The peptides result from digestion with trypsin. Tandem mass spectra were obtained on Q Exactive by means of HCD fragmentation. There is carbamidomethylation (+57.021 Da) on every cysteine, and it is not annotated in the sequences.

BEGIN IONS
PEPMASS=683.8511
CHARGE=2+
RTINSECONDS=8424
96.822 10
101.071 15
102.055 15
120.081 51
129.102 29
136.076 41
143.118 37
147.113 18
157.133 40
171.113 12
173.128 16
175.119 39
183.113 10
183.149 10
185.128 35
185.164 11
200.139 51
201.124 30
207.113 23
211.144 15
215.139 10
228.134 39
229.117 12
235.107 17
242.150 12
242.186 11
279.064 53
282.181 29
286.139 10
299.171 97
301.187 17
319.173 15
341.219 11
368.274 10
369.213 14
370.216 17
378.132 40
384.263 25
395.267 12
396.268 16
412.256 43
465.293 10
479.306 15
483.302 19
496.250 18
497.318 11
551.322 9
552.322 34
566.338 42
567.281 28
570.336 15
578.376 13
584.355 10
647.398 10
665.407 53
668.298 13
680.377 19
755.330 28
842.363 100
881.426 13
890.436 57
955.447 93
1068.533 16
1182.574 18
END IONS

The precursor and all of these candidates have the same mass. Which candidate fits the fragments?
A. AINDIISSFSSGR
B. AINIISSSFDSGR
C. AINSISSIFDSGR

Selected: B, AINIISSSFDSGR. Matches among the b and y ions: 6 for A, 11 for B and 6 for C.

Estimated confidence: firm, 99%
Fragment matches: Imm-F 120.081 | a2 157.133 | y1 175.119 | b2 185.128 | b3 299.171 | y3 319.173 | internal-INI 341.219 | a4 384.263 | b4 412.256 | y6 668.298 | y7 755.330 | y8 842.363 | y9 955.447 | y10 1068.533 | y11 1182.574